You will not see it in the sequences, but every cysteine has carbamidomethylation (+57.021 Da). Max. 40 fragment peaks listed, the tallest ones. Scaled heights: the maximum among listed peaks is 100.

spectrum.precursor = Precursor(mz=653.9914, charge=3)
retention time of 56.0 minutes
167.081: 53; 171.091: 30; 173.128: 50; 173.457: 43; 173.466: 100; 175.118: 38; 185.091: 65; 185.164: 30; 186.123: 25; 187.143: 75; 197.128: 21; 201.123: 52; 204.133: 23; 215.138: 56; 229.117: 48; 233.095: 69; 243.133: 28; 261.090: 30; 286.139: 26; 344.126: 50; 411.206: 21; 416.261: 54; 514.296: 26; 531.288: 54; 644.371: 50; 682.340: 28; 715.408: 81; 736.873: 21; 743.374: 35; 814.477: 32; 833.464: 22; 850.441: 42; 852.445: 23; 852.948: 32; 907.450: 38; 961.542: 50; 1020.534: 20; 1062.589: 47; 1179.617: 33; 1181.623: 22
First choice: EMTLNDGHTFVALDQIR [99%]
Modifications: none; Intensity explained: 56%; Backbone bonds with an ion: 10 of 16; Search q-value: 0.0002; Neutral mass: 1958.952 Da
Fragment matches:
715.408  y6
187.143  int. TL-CO
233.095  a2
215.138  int. TL
416.261  y3
531.288  y4
201.123  int. LD-CO
644.371  y5
961.542  y8
344.126  b3-H2O
229.117  int. LD
1062.589  y9
850.441  y15++
907.450  y16-NH3++
175.118  y1
743.374  y13++
814.477  y7
261.090  b2
197.128  int. TL-H2O

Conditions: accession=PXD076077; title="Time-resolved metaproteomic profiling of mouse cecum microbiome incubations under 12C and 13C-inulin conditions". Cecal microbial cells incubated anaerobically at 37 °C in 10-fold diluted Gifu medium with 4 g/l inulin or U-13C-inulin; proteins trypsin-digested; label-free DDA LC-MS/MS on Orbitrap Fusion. Protease used: trypsin. For these measurements the instrument was Orbitrap Fusion and fragmentation was done by HCD.